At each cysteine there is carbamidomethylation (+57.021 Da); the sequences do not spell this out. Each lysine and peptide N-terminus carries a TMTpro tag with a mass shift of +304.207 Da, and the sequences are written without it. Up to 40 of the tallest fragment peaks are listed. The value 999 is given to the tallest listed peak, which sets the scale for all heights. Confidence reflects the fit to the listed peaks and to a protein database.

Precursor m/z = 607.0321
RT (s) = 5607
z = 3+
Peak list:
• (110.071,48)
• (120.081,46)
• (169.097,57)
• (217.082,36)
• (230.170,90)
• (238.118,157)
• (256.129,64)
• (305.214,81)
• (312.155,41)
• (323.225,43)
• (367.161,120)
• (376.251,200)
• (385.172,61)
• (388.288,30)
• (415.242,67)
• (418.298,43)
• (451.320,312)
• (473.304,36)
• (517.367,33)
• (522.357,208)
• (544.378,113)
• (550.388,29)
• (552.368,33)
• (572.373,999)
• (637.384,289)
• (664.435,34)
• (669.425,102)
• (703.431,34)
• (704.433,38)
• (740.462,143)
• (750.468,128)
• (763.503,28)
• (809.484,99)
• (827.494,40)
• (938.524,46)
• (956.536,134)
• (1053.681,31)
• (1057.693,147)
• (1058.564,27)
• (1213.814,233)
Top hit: APVPASELLDAK (0.99)
Mods: only the fixed ones
Formula: C70[13C]14H141N15[15N]4O24
Precursor error: -0.2 ppm
Intensity explained: 73%
Backbone bonds with an ion: 11 of 11
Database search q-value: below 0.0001
Species: Mus musculus
Order not shown by the fragments: none
Peak assignments: b3 (572.373), y1 (451.320), y3 (637.384), y2 (522.357), b1 (376.251), int. PAS-H2O (238.118), b5 (740.462), b7 (956.536), y4 (750.468), a3 (544.378), b4 (669.425), b6-H2O (809.484), cleaved tag (305.214), int. PAS (256.129), int. PASE (385.172), int. PA (169.097), b7-H2O (938.524), b6 (827.494), b2 (473.304), int. SE (217.082)

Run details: This sample is of Mus musculus origin. The proteins had been digested by trypsin. Acquisition instrument: Orbitrap Fusion Lumos.